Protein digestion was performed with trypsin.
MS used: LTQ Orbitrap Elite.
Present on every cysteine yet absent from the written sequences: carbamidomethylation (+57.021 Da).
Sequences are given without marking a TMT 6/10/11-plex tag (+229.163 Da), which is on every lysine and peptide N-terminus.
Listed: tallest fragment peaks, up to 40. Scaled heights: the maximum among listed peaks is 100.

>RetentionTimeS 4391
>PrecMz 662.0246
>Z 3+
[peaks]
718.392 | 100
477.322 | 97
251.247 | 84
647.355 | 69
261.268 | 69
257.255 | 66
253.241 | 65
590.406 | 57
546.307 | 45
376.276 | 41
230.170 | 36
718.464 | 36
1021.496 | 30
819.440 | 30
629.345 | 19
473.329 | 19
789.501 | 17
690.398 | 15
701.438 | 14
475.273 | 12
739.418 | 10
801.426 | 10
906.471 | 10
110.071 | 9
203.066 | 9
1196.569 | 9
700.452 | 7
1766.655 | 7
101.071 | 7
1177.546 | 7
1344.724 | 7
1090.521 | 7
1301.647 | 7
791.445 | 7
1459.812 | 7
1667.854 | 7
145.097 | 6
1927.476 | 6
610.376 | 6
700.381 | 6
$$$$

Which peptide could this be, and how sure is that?
GTSATATSDSSAQLTK
How sure: 99%
Alternatives: none found

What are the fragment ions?
376.276 = y(1)+, 477.322 = y(2)+, 590.406 = y(3)+, 718.464 = y(4)+, 789.501 = y(5)+, 475.273 = b(3)+, 546.307 = b(4)+, 647.355 = b(5)+, 718.392 = b(6)+, 819.440 = b(7)+, 906.471 = b(8)+, 1021.496 = b(9)+, 700.452 = y(4)-H2O+, 701.438 = y(4)-NH3+, 629.345 = b(5)-H2O+, 700.381 = b(6)-H2O+, 801.426 = b(7)-H2O+, 1090.521 = b(10)-H2O+, 1177.546 = b(11)-H2O+, 690.398 = a(6)+, 791.445 = a(7)+, 203.066 = int. SD, 101.071 = imm Q, 230.170 = intact tag